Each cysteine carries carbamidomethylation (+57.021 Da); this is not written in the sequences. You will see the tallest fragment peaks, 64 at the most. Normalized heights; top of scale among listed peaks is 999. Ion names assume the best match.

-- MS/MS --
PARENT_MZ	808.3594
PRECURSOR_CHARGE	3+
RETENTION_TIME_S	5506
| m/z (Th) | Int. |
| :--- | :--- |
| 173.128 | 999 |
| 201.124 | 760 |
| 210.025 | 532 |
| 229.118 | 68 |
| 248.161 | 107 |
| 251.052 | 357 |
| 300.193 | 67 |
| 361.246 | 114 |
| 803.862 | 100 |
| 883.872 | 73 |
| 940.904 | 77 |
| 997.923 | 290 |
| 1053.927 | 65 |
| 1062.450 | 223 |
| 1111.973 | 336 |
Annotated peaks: 248.161 [y2], 361.246 [y3], 803.862 [y14²⁺], 883.872 [y15²⁺], 940.904 [y16²⁺], 997.923 [y17²⁺], 1062.450 [y18²⁺], 1111.973 [y19²⁺], 201.124 [b2], 300.193 [b3], 1053.927 [y18-NH3²⁺], 173.128 [a2], 229.118 [internal VE]
Candidate: TVVENNCSCGSEHETMQVLTK
Assignment confidence: 90%
Modifications: only the fixed ones; Formula: C96H159N29O38S3; Calculated mass: 2422.0563 Da; Intensity explained: 79%; Cleavages seen: 8 of 20; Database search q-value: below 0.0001; Precursor neutral mass: 2422.056 Da; Order not fixed by the main ion series: T1-V2, S8-V18, T20-K21

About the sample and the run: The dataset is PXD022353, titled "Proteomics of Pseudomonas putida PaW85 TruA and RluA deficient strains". Sample: Pseudomonas putida KT2440. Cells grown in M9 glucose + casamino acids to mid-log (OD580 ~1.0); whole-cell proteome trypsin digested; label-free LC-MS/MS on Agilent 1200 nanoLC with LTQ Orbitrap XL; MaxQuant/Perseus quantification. The sample: strain: PaW85 (KT2440 isogenic); material: whole cells; genotype: wild type; medium: M9 glucose + casamino acids; time: mid-log phase. The proteins were cleaved with trypsin. Source instrument: LTQ Orbitrap XL.